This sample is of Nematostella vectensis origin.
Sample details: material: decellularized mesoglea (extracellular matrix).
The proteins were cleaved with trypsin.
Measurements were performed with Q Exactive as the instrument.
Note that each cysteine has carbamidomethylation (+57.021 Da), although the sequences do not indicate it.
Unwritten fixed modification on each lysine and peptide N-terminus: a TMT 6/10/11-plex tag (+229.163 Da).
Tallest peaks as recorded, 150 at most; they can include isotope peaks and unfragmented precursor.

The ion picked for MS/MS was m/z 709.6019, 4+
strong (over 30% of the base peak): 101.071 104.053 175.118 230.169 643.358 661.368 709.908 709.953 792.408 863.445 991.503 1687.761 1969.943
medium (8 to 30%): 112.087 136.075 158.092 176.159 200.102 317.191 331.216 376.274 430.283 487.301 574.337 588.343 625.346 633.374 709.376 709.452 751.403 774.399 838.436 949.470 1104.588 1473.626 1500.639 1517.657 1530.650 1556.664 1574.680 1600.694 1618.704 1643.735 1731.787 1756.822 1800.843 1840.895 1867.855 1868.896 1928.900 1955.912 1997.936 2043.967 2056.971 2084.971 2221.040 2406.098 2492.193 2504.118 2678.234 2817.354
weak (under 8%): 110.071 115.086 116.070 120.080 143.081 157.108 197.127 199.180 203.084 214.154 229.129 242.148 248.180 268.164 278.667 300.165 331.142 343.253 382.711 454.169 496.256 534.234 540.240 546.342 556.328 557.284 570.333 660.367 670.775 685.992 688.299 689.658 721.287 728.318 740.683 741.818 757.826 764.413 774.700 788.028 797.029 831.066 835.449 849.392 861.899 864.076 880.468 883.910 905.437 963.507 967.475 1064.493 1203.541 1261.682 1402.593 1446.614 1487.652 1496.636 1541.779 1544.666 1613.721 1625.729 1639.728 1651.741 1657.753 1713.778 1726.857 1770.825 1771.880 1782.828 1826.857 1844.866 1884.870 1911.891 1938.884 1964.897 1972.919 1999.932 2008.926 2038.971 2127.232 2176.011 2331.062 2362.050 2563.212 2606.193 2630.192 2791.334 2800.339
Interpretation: no peptide assigned